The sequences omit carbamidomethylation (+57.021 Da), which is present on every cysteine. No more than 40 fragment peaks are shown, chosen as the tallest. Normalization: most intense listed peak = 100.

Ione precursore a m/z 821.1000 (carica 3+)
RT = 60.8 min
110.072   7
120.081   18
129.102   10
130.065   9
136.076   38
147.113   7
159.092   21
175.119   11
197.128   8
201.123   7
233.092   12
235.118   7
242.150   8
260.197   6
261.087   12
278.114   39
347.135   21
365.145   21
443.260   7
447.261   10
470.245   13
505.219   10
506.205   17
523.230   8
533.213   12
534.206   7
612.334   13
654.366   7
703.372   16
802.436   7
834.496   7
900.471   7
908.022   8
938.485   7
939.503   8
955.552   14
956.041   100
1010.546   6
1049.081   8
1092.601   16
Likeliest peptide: YNSWPSSLQ[Deamidated]ELLRPTFPGVIR
How sure: 0.60
Lower-ranked matches: anything else (prob. 0.40)
Observed mass: 2460.278 Da
Annotated peaks:
  120.081 Imm-F
  136.076 Imm-Y
  159.092 Imm-W
  175.119 y1
  201.123 int. SL
  261.087 b2-NH3
  278.114 b2
  347.135 b3-H2O
  365.145 b3
  533.213 b4-H2O
  956.041 y17^2+
  1049.081 y18^2+
  1092.601 y19^2+

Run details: The sample was prepared from Homo sapiens. Enzymatic digestion was performed using trypsin. Fragmentation by HCD.